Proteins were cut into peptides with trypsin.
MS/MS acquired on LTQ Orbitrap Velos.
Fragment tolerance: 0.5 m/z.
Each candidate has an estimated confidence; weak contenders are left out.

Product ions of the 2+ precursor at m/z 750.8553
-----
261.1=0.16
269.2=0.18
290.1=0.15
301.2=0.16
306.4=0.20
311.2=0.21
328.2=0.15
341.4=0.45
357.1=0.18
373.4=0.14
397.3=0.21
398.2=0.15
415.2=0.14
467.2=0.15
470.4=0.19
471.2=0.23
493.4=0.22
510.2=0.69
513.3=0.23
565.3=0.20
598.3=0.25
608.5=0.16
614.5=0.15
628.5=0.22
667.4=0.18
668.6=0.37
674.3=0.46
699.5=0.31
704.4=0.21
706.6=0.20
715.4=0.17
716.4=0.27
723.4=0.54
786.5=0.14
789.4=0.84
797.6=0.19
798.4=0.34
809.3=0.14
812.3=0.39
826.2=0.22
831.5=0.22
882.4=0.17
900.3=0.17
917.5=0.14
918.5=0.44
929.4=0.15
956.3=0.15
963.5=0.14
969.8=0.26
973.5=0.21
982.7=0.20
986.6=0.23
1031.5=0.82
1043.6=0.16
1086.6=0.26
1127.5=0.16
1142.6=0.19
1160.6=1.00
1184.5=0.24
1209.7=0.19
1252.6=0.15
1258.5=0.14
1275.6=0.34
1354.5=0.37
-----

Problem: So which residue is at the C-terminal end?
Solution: K, lysine.

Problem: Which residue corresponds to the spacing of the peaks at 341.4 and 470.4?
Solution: Taking the difference yields 129.0, in agreement with glutamate (E), residue mass 129.0.

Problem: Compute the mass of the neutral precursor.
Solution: 1499.696 Da; that is (m/z − 1.00728) times 2.

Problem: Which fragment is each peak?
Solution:
- 397.3: y3 +SYK
- 674.3: y5 +YN
- 789.4: y6 +D
- 917.5: y7 +Q
- 1031.5: y8 +N
- 1160.6: y9 +E
- 341.4: b3 +ILN
- 470.4: b4 +E
- 1142.6: y9-H2O
- 973.5: b8-NH3
- 1086.6: b9-H2O

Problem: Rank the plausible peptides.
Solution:
1) ILNENQDYNSYK (0.99)

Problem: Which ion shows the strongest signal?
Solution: The peak at m/z 1160.6 is assigned to y9, which represents the last 9 residues (ENQDYNSYK), charge 1+.

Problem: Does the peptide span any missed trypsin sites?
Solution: The peptide contains none.